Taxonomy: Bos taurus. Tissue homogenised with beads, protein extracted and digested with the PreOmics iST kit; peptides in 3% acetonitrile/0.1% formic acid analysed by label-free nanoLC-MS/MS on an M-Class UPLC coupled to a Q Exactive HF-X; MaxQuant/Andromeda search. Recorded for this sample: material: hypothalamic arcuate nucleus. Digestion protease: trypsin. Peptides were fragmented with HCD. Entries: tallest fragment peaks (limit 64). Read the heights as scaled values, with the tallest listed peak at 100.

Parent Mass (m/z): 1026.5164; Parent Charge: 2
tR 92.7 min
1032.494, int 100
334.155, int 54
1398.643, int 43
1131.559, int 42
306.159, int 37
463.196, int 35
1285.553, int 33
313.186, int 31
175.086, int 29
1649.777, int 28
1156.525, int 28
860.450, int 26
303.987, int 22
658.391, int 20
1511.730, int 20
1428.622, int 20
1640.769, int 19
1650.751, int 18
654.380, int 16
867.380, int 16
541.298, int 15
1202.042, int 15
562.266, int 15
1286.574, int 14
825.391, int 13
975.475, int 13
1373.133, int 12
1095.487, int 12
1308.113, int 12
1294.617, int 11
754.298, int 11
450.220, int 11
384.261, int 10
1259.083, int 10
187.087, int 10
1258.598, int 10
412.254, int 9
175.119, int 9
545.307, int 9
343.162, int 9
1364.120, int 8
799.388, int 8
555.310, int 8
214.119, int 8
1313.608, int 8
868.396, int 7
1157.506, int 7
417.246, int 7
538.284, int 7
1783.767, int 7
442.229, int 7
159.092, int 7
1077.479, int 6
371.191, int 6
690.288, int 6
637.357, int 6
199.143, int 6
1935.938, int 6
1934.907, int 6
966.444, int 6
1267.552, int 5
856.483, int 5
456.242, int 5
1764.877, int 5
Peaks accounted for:
- y4, 450.220
- y7 +SYV, 799.388
- y10 +EPM, 1156.525
- y11 +E, 1285.553
- y12 +I, 1398.643
- y13 +I, 1511.730
- y14 +E, 1640.769
- b2 +VV, 199.143
- b3 +N, 313.186
- b4 +V, 412.254
- b5 +E, 541.298
- b6 +I, 654.380
- y11-H2O, 1267.552
- y17-NH3, 1935.938
- b6-NH3, 637.357
- a4, 384.261
- internal-NVE, 343.162
- internal-VNVE, 442.229
- internal-NVEI, 456.242
Sequences that fit:
#1 VVNVEIIEEPMSYVSSEK (0.99)
Elemental formula: C90H146N20O32S; Calculated monoisotopic mass: 2051.0133 Da; Mass error: +2.4 ppm; Share of listed intensity explained: 28%; Bonds covered: 9 of 17; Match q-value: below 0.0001; Neutral mass: 2051.018 Da; Stretches of unproven order: E9-M11, S12-V14, S15-K18
Likely interfering peptide: FWEVISDEHGIDPSGNYVGDSDLQLER, charge 3, m/z 1026.48; its peaks: y1 175.119, b2 334.155, y3 417.246, b3 463.196, y4 545.307, b4 562.266, y5 658.391, y7 860.450, y8 975.475, y9 1032.494, y10 1131.559, y11 1294.617, b11 1313.608, y15 1649.777, y18 1934.907